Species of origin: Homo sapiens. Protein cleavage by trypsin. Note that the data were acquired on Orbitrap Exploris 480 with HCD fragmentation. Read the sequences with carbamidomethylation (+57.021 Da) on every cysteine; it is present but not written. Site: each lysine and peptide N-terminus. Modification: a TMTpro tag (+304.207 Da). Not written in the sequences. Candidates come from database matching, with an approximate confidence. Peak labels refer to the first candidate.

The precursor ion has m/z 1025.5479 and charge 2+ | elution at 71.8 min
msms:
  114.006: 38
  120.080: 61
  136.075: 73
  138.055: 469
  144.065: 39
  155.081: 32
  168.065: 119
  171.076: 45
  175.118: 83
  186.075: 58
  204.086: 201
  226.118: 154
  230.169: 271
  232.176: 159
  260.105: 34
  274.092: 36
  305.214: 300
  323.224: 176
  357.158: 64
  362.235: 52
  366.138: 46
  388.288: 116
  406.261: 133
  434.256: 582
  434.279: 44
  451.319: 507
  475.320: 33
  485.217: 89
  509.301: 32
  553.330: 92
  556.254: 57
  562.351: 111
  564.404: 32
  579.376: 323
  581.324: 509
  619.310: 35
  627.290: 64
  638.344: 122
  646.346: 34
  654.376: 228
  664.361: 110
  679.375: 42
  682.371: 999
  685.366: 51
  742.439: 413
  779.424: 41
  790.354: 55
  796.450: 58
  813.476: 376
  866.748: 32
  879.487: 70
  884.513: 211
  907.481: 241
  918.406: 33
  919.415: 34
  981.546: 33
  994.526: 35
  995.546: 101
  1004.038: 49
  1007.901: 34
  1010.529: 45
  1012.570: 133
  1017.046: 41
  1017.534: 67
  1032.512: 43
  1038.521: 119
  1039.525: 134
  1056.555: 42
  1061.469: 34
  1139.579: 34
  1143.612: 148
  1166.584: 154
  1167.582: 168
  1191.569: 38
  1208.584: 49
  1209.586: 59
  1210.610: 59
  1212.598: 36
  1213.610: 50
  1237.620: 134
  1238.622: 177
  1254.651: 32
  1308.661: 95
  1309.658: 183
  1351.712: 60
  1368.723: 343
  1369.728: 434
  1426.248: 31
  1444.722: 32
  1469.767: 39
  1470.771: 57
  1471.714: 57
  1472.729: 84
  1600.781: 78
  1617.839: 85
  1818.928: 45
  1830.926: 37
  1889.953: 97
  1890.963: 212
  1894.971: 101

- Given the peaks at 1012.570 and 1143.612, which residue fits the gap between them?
  A residue mass of 131.040, that of methionine (M), matches the observed gap of 131.042.

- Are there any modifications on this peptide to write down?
  No.

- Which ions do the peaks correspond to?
  451.319 = y1 +K, 579.376 = y2 +Q, 742.439 = y3 +Y, 813.476 = y4 +A, 884.513 = y5 +A, 1012.570 = y6 +Q, 1143.612 = y7 +M, 1368.723 = y9 +PQ, 1469.767 = y10 +T, 434.256 = b1 +E, 581.324 = b2 +F, 682.371 = b3 +T, 779.424 = b4 +P, 907.481 = b5 +Q, 1038.521 = b6 +M, 1166.584 = b7 +Q, 1237.620 = b8 +A, 1308.661 = b9 +A, 1471.714 = b10 +Y, 562.351 = y2-17, 796.450 = y4-17, 995.546 = y6-17, 1254.651 = y8-17, 664.361 = b3-18, 406.261 = a1, 553.330 = a2, 654.376 = a3, 879.487 = a5, 1010.529 = a6, 226.118 = PQ internal, 260.105 = QM internal, 357.158 = PQM internal, 485.217 = PQMQ internal, 556.254 = PQMQA internal, 627.290 = PQMQAA internal, 120.080 = immonium F, 136.075 = immonium Y, 305.214 = intact tag, 1039.525 = b6 isotope, 1167.582 = b7 isotope, 1238.622 = b8 isotope, 1369.728 = y9 isotope, 1470.771 = y10 isotope, 1472.729 = b10 isotope

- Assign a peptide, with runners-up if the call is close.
  EFTPQMQAAYQK
Match confidence: 99%